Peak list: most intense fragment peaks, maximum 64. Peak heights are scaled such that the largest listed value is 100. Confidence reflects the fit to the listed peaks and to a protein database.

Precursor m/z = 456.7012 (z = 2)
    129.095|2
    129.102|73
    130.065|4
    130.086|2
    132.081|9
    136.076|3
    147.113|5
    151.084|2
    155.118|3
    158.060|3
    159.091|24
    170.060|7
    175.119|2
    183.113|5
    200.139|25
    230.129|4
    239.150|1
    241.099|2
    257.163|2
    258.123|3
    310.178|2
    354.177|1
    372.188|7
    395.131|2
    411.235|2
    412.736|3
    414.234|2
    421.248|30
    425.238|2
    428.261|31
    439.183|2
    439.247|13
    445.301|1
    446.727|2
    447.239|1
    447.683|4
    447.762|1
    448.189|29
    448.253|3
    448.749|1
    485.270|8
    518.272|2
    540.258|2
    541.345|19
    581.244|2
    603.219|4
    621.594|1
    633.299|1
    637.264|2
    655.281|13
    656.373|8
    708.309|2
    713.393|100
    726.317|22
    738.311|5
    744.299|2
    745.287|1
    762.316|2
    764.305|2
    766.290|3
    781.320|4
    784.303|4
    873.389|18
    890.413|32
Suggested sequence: WADAHYK and a sodium ion in place of a proton (+21.982 Da), position not fixed by the fragments 0.75
Marked peaks:
| m/z | ion |
|---|---|
| 147.113 | y1 |
| 310.178 | y2 |
| 447.239 | y3 |
| 518.272 | y4 |
| 655.281 | y5 |
| 726.317 | y6 |
| 258.123 | b2 |
| 395.131 | b3 |
| 766.290 | b6 |
| 129.102 | y1-H2O |
| 130.086 | y1-NH3 |
| 637.264 | y5-H2O |
| 708.309 | y6-H2O |
| 230.129 | a2 |
| 448.189 | parent-NH3++ |
| 136.076 | imm(Y) |
| 159.091 | imm(W) |

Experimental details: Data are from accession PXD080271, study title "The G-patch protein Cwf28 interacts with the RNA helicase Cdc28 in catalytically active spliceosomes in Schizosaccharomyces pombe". Sample source (organism): Schizosaccharomyces pombe. Recorded for this sample: strain: h- cwf28-TAP::KanMX4; genotype: Cwf28 C-terminally TAP-tagged; material: tandem affinity purification eluate from cells; treatment: bait: Cwf28-TAP; medium: YE + 5S, 32 °C; extract: tandem affinity purification, tryptic digest. Proteins were subjected to digestion with trypsin. Peptides were fragmented with HCD and the spectra were recorded on LTQ Orbitrap Elite.